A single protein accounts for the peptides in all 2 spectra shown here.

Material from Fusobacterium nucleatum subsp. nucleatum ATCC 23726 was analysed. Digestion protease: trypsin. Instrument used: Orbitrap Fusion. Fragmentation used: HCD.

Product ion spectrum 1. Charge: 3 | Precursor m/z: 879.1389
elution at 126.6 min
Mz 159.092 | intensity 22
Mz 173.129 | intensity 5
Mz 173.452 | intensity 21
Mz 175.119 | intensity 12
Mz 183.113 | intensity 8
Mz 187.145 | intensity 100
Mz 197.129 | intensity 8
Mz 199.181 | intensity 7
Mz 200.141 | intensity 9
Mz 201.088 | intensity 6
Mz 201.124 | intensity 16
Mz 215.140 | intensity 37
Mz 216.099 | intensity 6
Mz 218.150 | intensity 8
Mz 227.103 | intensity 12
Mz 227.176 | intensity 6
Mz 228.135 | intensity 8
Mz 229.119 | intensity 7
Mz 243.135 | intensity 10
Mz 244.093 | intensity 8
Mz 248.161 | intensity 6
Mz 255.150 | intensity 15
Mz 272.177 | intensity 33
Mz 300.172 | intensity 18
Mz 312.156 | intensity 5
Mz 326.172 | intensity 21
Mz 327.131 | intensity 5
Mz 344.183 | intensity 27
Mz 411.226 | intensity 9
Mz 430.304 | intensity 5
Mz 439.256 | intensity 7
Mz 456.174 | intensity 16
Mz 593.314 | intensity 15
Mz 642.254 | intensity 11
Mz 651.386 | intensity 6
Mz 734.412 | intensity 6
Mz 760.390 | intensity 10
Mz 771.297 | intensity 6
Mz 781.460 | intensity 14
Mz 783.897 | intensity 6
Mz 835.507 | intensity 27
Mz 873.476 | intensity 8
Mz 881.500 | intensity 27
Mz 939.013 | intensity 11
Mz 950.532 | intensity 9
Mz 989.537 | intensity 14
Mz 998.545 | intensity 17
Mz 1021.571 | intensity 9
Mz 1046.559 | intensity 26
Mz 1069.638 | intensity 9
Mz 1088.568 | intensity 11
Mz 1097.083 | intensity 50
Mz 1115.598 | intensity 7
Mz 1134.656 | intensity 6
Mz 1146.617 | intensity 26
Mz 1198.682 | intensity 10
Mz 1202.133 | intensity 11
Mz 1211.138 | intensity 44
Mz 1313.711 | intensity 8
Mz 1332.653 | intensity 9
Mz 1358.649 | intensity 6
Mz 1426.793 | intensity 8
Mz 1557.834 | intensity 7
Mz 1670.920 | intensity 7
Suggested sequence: TIEVTNTDAEGRLTLADALTYIVR (prob. 0.99)
Marked peaks: 173.129 [internal VT-CO], 175.119 [y1+], 183.113 [internal VT-H2O], 187.145 [a2+], 197.129 [b2-H2O+], 201.088 [internal AE], 201.124 [internal VT], 215.140 [b2+], 216.099 [internal TN], 229.119 [internal EV], 243.135 [internal IE], 326.172 [b3-H2O+], 344.183 [b3+], 651.386 [y5+], 781.460 [y14++], 835.507 [y7+], 881.500 [y16++], 939.013 [y17++], 950.532 [y8+], 989.537 [y18++], 1021.571 [y9+], 1046.559 [y19++], 1088.568 [y20-NH3++], 1097.083 [y20++], 1134.656 [y10+], 1146.617 [y21++], 1202.133 [y22-H2O++], 1211.138 [y22++]

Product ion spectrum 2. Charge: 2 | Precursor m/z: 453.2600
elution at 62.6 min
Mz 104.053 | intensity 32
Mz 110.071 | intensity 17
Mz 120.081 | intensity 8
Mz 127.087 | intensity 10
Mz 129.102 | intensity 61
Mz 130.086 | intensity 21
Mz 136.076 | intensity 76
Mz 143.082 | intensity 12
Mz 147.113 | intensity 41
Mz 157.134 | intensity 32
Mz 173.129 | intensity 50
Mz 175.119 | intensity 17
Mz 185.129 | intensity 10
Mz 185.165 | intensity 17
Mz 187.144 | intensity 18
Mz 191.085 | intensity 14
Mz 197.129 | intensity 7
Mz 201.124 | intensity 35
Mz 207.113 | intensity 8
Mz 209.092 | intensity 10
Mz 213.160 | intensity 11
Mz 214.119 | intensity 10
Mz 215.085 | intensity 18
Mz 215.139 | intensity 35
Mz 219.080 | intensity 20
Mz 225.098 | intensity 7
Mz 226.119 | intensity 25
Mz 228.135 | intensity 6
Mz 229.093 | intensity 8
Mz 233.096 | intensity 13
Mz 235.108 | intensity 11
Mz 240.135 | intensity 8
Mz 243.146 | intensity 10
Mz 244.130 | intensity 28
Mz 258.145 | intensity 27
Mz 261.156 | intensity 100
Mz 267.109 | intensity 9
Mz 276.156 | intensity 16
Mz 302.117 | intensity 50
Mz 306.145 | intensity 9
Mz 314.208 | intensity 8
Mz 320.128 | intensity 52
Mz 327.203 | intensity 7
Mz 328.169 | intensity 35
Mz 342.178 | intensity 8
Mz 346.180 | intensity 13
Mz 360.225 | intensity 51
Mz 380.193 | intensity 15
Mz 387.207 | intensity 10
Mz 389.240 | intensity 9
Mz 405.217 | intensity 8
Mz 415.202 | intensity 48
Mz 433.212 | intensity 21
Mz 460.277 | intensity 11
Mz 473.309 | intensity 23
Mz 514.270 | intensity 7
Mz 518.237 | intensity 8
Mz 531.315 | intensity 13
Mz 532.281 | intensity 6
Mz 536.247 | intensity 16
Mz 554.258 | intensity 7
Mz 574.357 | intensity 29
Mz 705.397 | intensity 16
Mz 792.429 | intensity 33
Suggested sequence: ISMTLVNK (prob. 0.99)
Marked peaks: 104.053 [imm(M)], 129.102 [y1-H2O+], 130.086 [y1-NH3+], 147.113 [y1+], 173.129 [a2+], 201.124 [b2+], 243.146 [y2-H2O+], 244.130 [y2-NH3+], 261.156 [y2+], 302.117 [internal SMT-H2O], 314.208 [internal TLV], 320.128 [internal SMT], 327.203 [internal LVN], 328.169 [internal MTL-H2O], 346.180 [internal MTL], 360.225 [y3+], 405.217 [a4+], 415.202 [b4-H2O+], 433.212 [b4+], 473.309 [y4+], 574.357 [y5+], 705.397 [y6+], 792.429 [y7+]

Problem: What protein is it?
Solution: Probable cytosol aminopeptidase (pepA, Q8RHT8).

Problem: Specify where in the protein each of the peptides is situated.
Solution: ISMTLVNK (56-63), TIEVTNTDAEGRLTLADALTYIVR (319-342).

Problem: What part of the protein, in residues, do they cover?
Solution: Residues covered: 32; residues in the protein: 478; coverage: 7%.